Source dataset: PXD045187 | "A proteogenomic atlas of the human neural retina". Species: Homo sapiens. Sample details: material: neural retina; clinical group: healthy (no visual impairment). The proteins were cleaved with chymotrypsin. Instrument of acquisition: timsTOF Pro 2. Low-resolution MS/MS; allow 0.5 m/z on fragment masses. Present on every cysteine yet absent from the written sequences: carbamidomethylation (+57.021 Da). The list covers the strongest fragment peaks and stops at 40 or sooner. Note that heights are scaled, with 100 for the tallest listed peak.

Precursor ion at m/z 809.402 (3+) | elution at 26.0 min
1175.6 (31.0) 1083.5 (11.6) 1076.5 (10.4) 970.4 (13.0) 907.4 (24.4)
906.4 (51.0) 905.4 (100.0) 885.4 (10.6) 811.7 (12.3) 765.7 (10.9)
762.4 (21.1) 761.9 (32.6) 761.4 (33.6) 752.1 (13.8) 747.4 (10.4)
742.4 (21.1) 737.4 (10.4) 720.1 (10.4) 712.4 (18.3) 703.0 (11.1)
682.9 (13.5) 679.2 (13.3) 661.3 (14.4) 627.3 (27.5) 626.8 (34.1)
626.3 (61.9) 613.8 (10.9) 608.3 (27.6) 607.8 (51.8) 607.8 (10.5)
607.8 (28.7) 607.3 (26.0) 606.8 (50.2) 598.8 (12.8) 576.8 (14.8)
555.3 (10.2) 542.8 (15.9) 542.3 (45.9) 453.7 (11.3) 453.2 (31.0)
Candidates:
* AARQEDAPMIEPLVPEETKQSS (confidence 0.90)
Elemental formula: C102H168N28O38S
Theoretical neutral mass: 2425.1795 Da
Backbone bonds with an ion: 6 of 21
From protein: Band 4.1-like protein 3 (EPB41L3, Q9Y2J2)
Neutral mass: 2425.184 Da
Order not shown by the fragments: A1-A7, P8-M9, P12-V14, P15-E16, E17-S22
Fragment assignments:
1175.6 (31.0) [unassigned] 1083.5 (11.6) [b10] 1076.5 (10.4) [unassigned] 970.4 (13.0) [b9] 907.4 (24.4) [unassigned]
906.4 (51.0) [y8 M+1] 905.4 (100.0) [y8] 885.4 (10.6) [unassigned] 811.7 (12.3) [unassigned] 765.7 (10.9) [unassigned]
762.4 (21.1) [unassigned] 761.9 (32.6) [unassigned] 761.4 (33.6) [b14²⁺] 752.1 (13.8) [unassigned] 747.4 (10.4) [unassigned]
742.4 (21.1) [b7] 737.4 (10.4) [unassigned] 720.1 (10.4) [unassigned] 712.4 (18.3) [unassigned] 703.0 (11.1) [b13-H2O²⁺ or b19³⁺]
682.9 (13.5) [unassigned] 679.2 (13.3) [y6] 661.3 (14.4) [y6-H2O] 627.3 (27.5) [unassigned] 626.8 (34.1) [unassigned]
626.3 (61.9) [unassigned] 613.8 (10.9) [unassigned] 608.3 (27.6) [unassigned] 607.8 (51.8) [y11²⁺] 607.8 (10.5) [unassigned]
607.8 (28.7) [unassigned] 607.3 (26.0) [unassigned] 606.8 (50.2) [b11²⁺] 598.8 (12.8) [unassigned] 576.8 (14.8) [unassigned]
555.3 (10.2) [unassigned] 542.8 (15.9) [unassigned] 542.3 (45.9) [b10²⁺] 453.7 (11.3) [unassigned] 453.2 (31.0) [y8²⁺]